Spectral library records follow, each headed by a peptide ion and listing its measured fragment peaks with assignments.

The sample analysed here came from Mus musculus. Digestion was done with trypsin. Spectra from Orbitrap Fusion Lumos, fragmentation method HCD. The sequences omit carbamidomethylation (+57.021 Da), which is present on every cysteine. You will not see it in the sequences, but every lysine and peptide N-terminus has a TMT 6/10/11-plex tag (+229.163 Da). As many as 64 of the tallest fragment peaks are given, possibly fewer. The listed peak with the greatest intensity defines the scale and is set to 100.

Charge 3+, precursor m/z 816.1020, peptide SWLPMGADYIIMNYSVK
120.0806 -> I=7
136.0755 -> I=60 = imm(Y)
154.1225 -> I=4
169.1332 -> I=3
171.1490 -> I=9
178.2035 -> I=27
199.1804 -> I=4
230.1699 -> I=45 = tag ion
244.0924 -> I=8 = GAD internal
245.1808 -> I=8
246.0905 -> I=5 = MN internal
251.1025 -> I=5 = YS internal
263.1915 -> I=85
286.1218 -> I=4 = PMG internal
317.2019 -> I=9 = b1+
357.2131 -> I=9
376.2755 -> I=64 = y1+
447.3130 -> I=12
451.2436 -> I=7
472.1858 -> I=28 = PMGAD internal
473.3269 -> I=4
475.3439 -> I=24 = y2+
487.2639 -> I=4
487.3072 -> I=5
503.2816 -> I=25 = b2+
504.3341 -> I=8
546.3801 -> I=7
562.3758 -> I=41 = y3+
588.3712 -> I=9 = a3+
605.3811 -> I=4
607.2544 -> I=3
616.3652 -> I=100 = b3+
674.4407 -> I=5
676.4207 -> I=3
707.4278 -> I=4 = y4-H2O+
713.4181 -> I=4 = b4+
725.4387 -> I=20 = y4+
777.4661 -> I=5
783.3766 -> I=13
822.4512 -> I=4 = y5-NH3+
839.4814 -> I=20 = y5+
844.4576 -> I=11 = b5+
845.4610 -> I=13
850.4484 -> I=4
896.4602 -> I=10
901.4793 -> I=8 = b6+
902.4822 -> I=9
953.4938 -> I=7 = y6-NH3+
961.5869 -> I=5
970.5215 -> I=15 = y6+
972.5208 -> I=15 = b7+
982.4997 -> I=3
1041.6251 -> I=4
1066.5808 -> I=6 = y7-NH3+
1083.6062 -> I=10 = y7+
1087.5426 -> I=62 = b8+
1088.5455 -> I=67 = b8+ iso1
1181.5916 -> I=5
1222.6121 -> I=4 = a9+
1223.6124 -> I=5 = a9+ iso1
1250.6056 -> I=28 = b9+
1251.6084 -> I=38 = b9+ iso1
1363.6915 -> I=5 = b10+
1364.6935 -> I=11
Match probability: 0.99

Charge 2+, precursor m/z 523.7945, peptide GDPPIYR
136.0757 -> I=7 = imm(Y)
143.1178 -> I=2
158.0923 -> I=3 = y1-NH3+
171.1127 -> I=2
175.1189 -> I=12 = y1+
178.2010 -> I=4
183.1490 -> I=1 = PI-CO internal
206.0924 -> I=3
211.1439 -> I=2 = PI internal
230.1700 -> I=8 = tag ion
278.1500 -> I=2
287.1917 -> I=3 = b1+
304.2178 -> I=1
308.1967 -> I=3 = PPI internal
321.1556 -> I=5 = y2-NH3+
330.2338 -> I=12
338.1822 -> I=2 = y2+
376.2756 -> I=6
402.2184 -> I=66 = b2+
443.2650 -> I=1
463.3077 -> I=1
471.2598 -> I=3 = PPIY internal
488.2866 -> I=3
489.2704 -> I=4
499.2711 -> I=13 = b3+
531.2920 -> I=2 = y4-NH3+
548.3185 -> I=3 = y4+
555.3337 -> I=2
572.3960 -> I=1
573.3992 -> I=1
585.3391 -> I=5
596.3236 -> I=3 = b4+
627.3600 -> I=4
628.3445 -> I=8 = y5-NH3+
645.3710 -> I=100 = y5+
645.4024 -> I=2
681.4125 -> I=5 = a5+
709.4071 -> I=7 = b5+
759.4212 -> I=2
872.4683 -> I=1 = b6+
876.5042 -> I=1
889.4530 -> I=2
891.4651 -> I=1
892.4637 -> I=2
Match probability: 0.99

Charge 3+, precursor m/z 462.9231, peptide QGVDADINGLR
141.0658 -> I=3
143.1178 -> I=4
158.0924 -> I=10 = y1-NH3+
159.0763 -> I=11 = DA-CO internal
165.6205 -> I=3
172.0716 -> I=6 = NG internal
175.1189 -> I=26 = y1+
176.1595 -> I=3
178.2047 -> I=4
187.0712 -> I=9 = DA internal
201.1233 -> I=11
223.1076 -> I=2
229.1334 -> I=4
230.1701 -> I=20 = tag ion
235.1521 -> I=6
240.1342 -> I=4
243.6654 -> I=10
247.1966 -> I=3
268.1292 -> I=3
271.1765 -> I=4 = y2-NH3+
285.1557 -> I=7 = ING internal
288.2030 -> I=3 = y2+
293.1321 -> I=3
302.0983 -> I=5 = DAD internal
310.1873 -> I=3
328.1980 -> I=6 = y3-NH3+
330.2339 -> I=11 = a1+
345.2245 -> I=20 = y3+
353.2184 -> I=2
358.2289 -> I=36 = b1+
376.2757 -> I=6
387.2553 -> I=5 = a2+
398.2237 -> I=8 = b2-NH3+
400.1828 -> I=2 = DING internal
407.2038 -> I=2
415.2502 -> I=85 = b2+
424.2303 -> I=3
425.2143 -> I=5
441.2572 -> I=3 = y4-H2O+
442.2410 -> I=23 = y4-NH3+
445.3223 -> I=18
459.2675 -> I=72 = y4+
469.2975 -> I=2
470.2357 -> I=7
473.3284 -> I=8
486.3238 -> I=22 = a3+
497.2922 -> I=4 = b3-NH3+
514.3187 -> I=33 = b3+
555.3246 -> I=5 = y5-NH3+
557.3608 -> I=4
572.3514 -> I=42 = y5+
612.3185 -> I=2 = b4-NH3+
629.3453 -> I=100 = b4+
669.3674 -> I=2 = y6-H2O+
670.3517 -> I=4 = y6-NH3+
672.3877 -> I=2 = a5+
687.3779 -> I=32 = y6+
700.3821 -> I=11 = b5+
740.4035 -> I=2 = y7-H2O+
743.4243 -> I=5
758.4148 -> I=12 = y7+
797.3983 -> I=9 = b6-H2O+
815.4087 -> I=71 = b6+
873.4414 -> I=12 = y8+
Match probability: 0.99

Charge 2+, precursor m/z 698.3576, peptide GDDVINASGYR
136.0757 -> I=22 = imm(Y)
158.0924 -> I=14 = y1-NH3+
175.1189 -> I=31 = y1+
178.2005 -> I=7
188.1595 -> I=3
193.0971 -> I=9 = GY-CO internal
206.0924 -> I=4
221.0921 -> I=3 = GY internal
228.1342 -> I=5 = IN internal
230.1701 -> I=21 = tag ion
259.1967 -> I=3 = a1+
287.1917 -> I=4 = b1+
288.2031 -> I=5
321.1559 -> I=11 = y2-NH3+
330.2339 -> I=4
338.1826 -> I=3 = y2+
365.2029 -> I=5
378.1774 -> I=11 = y3-NH3+
395.2039 -> I=6 = y3+
402.2187 -> I=26 = b2+
445.2610 -> I=7
457.7427 -> I=4
465.2093 -> I=12 = y4-NH3+
482.2359 -> I=7 = y4+
517.2458 -> I=100 = b3+
536.2462 -> I=4 = y5-NH3+
553.2728 -> I=12 = y5+
588.3193 -> I=5 = a4+
616.3138 -> I=76 = b4+
650.2890 -> I=13 = y6-NH3+
667.3160 -> I=16 = y6+
677.3466 -> I=4
683.3514 -> I=4
689.3521 -> I=23 = precursor-H2O++
689.8444 -> I=10 = precursor-NH3++
701.4027 -> I=9 = a5+
729.3979 -> I=47 = b5+
746.4243 -> I=4
780.3997 -> I=20 = y7+
815.4457 -> I=7 = a6+
843.4404 -> I=47 = b6+
861.4562 -> I=4 = y8-H2O+
879.4677 -> I=86 = y8+
886.4820 -> I=6 = a7+
914.4777 -> I=22 = b7+
973.5144 -> I=5 = a8+
976.4841 -> I=4 = y9-H2O+
977.4680 -> I=5 = y9-NH3+
983.4988 -> I=6 = b8-H2O+
994.4944 -> I=53 = y9+
1001.5090 -> I=14 = b8+
1040.5193 -> I=8 = b9-H2O+
1041.5044 -> I=5 = b9-NH3+
1058.5304 -> I=23 = b9+
1109.5211 -> I=11 = y10+
1166.5424 -> I=24
1193.5970 -> I=6
1219.5692 -> I=4
1220.5558 -> I=20
1223.5651 -> I=18
1237.5795 -> I=60
1238.5778 -> I=73
1240.5891 -> I=46
1241.5867 -> I=66
Match probability: 0.99